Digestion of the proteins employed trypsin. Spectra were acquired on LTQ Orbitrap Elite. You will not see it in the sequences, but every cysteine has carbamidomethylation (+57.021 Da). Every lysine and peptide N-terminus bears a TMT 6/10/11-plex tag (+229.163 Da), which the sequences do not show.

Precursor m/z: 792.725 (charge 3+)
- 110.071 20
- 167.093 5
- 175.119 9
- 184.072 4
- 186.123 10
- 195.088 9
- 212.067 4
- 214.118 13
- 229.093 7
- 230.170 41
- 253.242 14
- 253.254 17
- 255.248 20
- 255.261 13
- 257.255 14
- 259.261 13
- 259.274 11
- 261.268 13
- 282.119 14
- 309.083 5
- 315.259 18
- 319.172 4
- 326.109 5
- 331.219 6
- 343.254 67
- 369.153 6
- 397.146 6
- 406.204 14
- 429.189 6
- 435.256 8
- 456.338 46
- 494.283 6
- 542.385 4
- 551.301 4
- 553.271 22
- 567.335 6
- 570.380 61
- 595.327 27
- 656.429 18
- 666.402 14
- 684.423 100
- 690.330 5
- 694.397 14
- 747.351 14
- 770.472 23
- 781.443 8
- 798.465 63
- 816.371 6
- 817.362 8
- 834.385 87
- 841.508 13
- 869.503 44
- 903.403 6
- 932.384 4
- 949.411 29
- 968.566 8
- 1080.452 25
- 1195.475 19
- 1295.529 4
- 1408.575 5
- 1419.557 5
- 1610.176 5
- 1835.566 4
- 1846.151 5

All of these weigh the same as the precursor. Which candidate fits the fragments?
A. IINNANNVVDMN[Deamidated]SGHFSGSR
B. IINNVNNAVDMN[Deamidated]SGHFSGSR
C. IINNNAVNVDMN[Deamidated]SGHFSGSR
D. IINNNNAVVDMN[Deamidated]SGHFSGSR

Best fit: C

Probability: 99%
What each peak is:
110.071: imm H
167.093: int. GH-28
175.119: y1
186.123: int. VN-28
195.088: int. GH
214.118: int. VN
229.093: int. NN
230.170: intact tag
282.119: int. SGH
315.259: a1
319.172: y3
343.254: b1
397.146: int. N[Deamidated]SGH
406.204: y4
429.189: int. SGHF
456.338: b2
542.385: a3
553.271: y5
570.380: b3
656.429: a4
684.423: b4
690.330: y6
747.351: y7
770.472: a5
781.443: b5-17
798.465: b5
816.371: y8-18
817.362: y8-17
834.385: y8
841.508: a6
869.503: b6
932.384: y9-17
949.411: y9
968.566: b7
1080.452: y10
1195.475: y11